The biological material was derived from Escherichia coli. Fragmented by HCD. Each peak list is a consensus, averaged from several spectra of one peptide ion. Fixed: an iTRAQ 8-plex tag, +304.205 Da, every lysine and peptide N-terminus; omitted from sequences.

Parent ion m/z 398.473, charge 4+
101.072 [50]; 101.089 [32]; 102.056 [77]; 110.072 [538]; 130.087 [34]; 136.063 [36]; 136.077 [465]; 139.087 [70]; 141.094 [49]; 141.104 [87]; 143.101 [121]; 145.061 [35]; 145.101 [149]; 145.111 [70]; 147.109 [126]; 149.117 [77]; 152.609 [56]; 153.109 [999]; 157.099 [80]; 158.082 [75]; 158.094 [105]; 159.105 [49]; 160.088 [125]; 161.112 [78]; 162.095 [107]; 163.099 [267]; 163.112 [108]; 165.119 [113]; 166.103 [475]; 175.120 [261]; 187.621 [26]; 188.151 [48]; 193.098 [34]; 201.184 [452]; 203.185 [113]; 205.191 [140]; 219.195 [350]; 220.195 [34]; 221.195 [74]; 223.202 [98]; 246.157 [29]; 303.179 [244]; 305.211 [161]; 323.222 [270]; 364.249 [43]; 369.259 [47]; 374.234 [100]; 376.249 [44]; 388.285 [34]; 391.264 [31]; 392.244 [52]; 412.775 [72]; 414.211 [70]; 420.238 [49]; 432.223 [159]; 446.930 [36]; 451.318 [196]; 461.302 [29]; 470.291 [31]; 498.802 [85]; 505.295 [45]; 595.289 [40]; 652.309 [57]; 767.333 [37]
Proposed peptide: SKN(+0.98)GYEGAR
Estimated confidence: almost certain, 99%
Other contenders: none close
Modified residues: deamidation on N3 | Calculated mass: 1589.8623 Da | Share of listed intensity explained: 24% | Protein's organism: Escherichia coli | Order not shown by the fragments: none
Assignments: E immonium = 102.056 | Y immonium = 136.077 | y1-NH3 = 158.094 | y1 = 175.120 | y2 = 246.157 | y3 = 303.179 | tag ion = 305.211 | a1 = 364.249 | b1 = 392.244 | b2++ = 412.775 | y4-H2O = 414.211 | y4 = 432.223 | b3++ = 470.291 | b4++ = 498.802 | y5 = 595.289 | y6 = 652.309 | y7 = 767.333